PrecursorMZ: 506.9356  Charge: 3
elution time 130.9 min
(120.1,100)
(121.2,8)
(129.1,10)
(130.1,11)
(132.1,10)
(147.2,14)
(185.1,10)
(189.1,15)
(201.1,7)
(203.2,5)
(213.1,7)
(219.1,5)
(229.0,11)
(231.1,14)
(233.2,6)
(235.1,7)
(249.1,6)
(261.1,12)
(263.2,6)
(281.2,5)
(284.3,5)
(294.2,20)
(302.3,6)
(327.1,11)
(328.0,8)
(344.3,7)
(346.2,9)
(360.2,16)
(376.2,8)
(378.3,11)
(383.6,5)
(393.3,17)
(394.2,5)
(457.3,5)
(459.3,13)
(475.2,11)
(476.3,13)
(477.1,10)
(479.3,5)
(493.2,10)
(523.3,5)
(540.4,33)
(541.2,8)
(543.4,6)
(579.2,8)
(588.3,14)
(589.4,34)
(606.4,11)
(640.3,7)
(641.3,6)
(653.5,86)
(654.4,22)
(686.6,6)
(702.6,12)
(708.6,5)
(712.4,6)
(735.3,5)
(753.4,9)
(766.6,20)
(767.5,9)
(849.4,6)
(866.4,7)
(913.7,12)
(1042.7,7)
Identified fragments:
y1	147.2
y2	294.2
y3	393.3
y4	540.4
y5	653.5
y6	766.6
y7	913.7
y7++	457.3
y8	1042.7
b2	229.0
b3	376.2
b5	606.4
b6	753.4
b7	866.4
y1-H2O	129.1
y1-NH3	130.1
y4-NH3	523.3
b4-H2O	459.3
b5-H2O	588.3
a2	201.1
F immonium	120.1
y3 isotope	394.2
y4 isotope	541.2
y5 isotope	654.4
y6 isotope	767.5
Peptide candidates:
* IDFTEFLLM[Oxidation]VFK	very high, 99%
Monoisotopic mass: 1517.7840 Da
Mass error: +0.6 ppm
Bond coverage: 10 of 11
Protein match: Filaggrin (FLG, P20930)

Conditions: Sample from Homo sapiens. Proteolytic enzyme: trypsin. The instrument in this experiment was Orbitrap Fusion; ions were fragmented by HCD. Fragment m/z values are accurate only to about 0.5.